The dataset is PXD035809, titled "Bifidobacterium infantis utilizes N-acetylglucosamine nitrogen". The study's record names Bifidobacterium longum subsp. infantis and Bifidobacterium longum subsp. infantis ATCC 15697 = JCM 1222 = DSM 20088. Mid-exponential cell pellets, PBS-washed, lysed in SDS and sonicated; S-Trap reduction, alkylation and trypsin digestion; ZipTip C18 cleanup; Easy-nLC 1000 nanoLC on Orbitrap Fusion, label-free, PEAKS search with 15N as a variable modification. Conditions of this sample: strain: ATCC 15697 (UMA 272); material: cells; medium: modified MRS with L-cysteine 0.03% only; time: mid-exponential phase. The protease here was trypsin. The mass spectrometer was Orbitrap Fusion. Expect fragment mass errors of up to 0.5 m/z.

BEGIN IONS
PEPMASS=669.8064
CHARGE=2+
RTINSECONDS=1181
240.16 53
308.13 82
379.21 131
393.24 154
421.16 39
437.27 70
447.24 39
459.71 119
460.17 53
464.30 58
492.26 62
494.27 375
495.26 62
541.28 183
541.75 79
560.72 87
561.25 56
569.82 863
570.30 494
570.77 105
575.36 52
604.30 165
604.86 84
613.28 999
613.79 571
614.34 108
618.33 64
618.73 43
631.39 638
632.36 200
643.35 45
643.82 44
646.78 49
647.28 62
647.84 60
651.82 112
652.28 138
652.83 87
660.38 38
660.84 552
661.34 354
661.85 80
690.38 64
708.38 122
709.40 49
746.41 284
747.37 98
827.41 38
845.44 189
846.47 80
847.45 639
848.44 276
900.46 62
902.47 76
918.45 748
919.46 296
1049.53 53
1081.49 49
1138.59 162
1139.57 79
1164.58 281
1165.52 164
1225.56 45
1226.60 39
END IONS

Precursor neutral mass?
1337.598 Da [(m/z − 1.00728) × 2].

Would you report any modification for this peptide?
None.

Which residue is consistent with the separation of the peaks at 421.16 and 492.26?
The gap comes to 71.10. The residue that fits is alanine (A), residue mass 71.04.

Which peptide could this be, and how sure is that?
ISGYATDHGFDR
Conf.: 99%

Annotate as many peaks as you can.
m/z 240.16: b3-18
m/z 393.24: a4
m/z 421.16: b4
m/z 437.27: y3
m/z 459.71: y8^2
m/z 464.30: a5
m/z 492.26: b5
m/z 494.27: y4
m/z 495.26: y4+i
m/z 541.28: y9^2
m/z 569.82: y10^2
m/z 575.36: b6-18
m/z 604.30: y11-18^2
m/z 613.28: y11^2
m/z 631.39: y5
m/z 632.36: y5+i
m/z 660.84: parent-18^2
m/z 690.38: b7-18
m/z 708.38: b7
m/z 709.40: b7+i
m/z 746.41: y6
m/z 747.37: y6+i
m/z 827.41: b8-18
m/z 845.44: b8
m/z 846.47: b8+i
m/z 847.45: y7
m/z 848.44: y7+i
m/z 900.46: y8-18
m/z 902.47: b9
m/z 918.45: y8
m/z 919.46: y8+i
m/z 1049.53: b10
m/z 1081.49: y9
m/z 1138.59: y10
m/z 1139.57: y10+i
m/z 1164.58: b11
m/z 1165.52: b11+i
m/z 1225.56: y11
m/z 1226.60: y11+i

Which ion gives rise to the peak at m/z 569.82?
The peak at m/z 569.82 is the ion y10^2, which here means the last 10 residues (GYATDHGFDR), charge 2+.

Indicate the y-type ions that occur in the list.
y3, y4, y5, y6, y7, y8, y9, y10 and y11.

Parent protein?
Pyruvate kinase (Blon_1745, B7GSZ0, Bifidobacterium longum), residues 333 to 344.